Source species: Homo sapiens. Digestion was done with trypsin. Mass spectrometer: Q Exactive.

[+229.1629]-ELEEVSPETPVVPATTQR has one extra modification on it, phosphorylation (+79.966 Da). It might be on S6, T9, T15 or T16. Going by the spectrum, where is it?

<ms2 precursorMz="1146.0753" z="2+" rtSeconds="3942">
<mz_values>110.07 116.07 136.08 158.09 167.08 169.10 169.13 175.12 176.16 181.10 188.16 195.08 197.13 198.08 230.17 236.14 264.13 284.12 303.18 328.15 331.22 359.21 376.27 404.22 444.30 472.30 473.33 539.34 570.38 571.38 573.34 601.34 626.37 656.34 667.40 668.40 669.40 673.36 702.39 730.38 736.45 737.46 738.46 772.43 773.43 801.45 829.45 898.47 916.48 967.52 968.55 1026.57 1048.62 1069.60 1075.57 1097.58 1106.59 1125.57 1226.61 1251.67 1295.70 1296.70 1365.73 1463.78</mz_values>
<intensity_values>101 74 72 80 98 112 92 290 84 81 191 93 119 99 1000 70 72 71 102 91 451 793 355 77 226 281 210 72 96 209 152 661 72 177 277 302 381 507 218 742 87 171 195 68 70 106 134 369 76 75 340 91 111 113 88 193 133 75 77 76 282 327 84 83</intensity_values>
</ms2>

The fragment evidence, y10 at 1069.60 and y12 at 1295.70, agrees with S6 but not with T9. The evidence from y6 at 673.36, y9 at 968.55 and y12 at 1295.70 fits S6 and not T15. For y6 at 673.36, y9 at 968.55 and y12 at 1295.70, S6 gives a match and placement on T16 gives none. It is on S6, making the peptide [+229.1629]-ELEEVS[+79.9663]PETPVVPATTQR.

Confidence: strong, 95%
Peak assignments: 175.12: y1, 303.18: y2, 404.22: y3, 673.36: y6, 772.43: y7, 968.55: y9, 1069.60: y10, 1295.70: y12, 359.21: b1, 472.30: b2, 601.34: b3, 730.38: b4, 829.45: b5, 158.09: y1-NH3, 656.34: y6-NH3, 1463.78: y14-H3PO4, 898.47: b6-H3PO4, 331.22: a1, 444.30: a2, 573.34: a3, 702.39: a4, 801.45: a5, 169.10: internal-PA, 169.13: internal-PV-CO, 197.13: internal-PV, 328.15: internal-PET, 230.17: tag ion, 1296.70: y12 iso1